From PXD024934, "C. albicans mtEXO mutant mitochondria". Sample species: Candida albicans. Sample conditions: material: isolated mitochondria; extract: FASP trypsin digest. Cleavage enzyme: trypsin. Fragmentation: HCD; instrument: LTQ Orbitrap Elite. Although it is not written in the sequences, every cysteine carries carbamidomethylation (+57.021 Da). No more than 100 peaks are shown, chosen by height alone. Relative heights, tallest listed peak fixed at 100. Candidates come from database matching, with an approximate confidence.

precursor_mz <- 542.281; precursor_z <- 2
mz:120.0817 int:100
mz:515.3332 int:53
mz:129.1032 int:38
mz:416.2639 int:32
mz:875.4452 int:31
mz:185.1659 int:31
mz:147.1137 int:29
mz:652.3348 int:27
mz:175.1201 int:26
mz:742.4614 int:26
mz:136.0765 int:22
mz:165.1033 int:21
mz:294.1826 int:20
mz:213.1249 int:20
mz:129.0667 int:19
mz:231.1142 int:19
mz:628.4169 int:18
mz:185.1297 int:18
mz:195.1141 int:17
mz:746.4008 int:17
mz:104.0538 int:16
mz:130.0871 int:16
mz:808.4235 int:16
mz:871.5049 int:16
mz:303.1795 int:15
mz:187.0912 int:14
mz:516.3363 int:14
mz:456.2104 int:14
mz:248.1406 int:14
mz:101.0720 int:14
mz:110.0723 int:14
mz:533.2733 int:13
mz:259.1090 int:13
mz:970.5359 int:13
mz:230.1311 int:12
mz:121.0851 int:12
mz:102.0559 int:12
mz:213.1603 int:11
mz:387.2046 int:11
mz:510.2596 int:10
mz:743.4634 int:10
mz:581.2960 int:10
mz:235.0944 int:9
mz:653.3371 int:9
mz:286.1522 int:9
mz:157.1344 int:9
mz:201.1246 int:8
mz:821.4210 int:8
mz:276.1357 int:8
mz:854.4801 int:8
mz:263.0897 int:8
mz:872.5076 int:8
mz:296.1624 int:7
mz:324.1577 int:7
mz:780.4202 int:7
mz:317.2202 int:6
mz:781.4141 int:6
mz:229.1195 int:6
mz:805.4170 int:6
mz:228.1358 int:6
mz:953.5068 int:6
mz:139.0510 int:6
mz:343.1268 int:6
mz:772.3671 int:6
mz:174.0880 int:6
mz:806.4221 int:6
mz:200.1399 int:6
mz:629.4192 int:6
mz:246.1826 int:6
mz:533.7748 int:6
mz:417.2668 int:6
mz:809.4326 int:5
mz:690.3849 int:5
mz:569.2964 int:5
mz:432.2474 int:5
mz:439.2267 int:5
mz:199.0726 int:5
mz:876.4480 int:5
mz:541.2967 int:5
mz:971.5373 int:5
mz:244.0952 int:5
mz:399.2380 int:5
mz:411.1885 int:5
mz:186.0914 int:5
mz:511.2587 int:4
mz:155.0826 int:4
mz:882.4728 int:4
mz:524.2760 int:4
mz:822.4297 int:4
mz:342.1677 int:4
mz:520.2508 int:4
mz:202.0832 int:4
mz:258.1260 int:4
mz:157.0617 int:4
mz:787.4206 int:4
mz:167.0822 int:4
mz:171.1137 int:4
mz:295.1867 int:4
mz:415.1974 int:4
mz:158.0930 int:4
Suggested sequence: QFGVAASEFK
ID confidence: almost certain, 99%
Molecular formula: C50H74N12O15
Bond coverage: 6 of 9
Organism: Candida albicans
Precursor neutral mass: 1082.547 Da
Stretches of unproven order: Q1-F2, G3-V4, S7-E8
Peak annotations:
ion	m/z
a1	101.0720
immonium E	102.0559
immonium F	120.0817
immonium F isotope	121.0851
y1-H2O	129.1032
y1-NH3	130.0871
y1	147.1137
internal-GVA	228.1358
a2	248.1406
b2-H2O	258.1260
b2-NH3	259.1090
b2	276.1357
y2	294.1826
y2 isotope	295.1867
b4-NH3	415.1974
y4	510.2596
y4 isotope	511.2587
precursor-H2O^2	533.2733
precursor-H2O^2 isotope	533.7748
y5	581.2960
y6	652.3348
y6 isotope	653.3371
b8-H2O	772.3671
y8	808.4235
y8 isotope	809.4326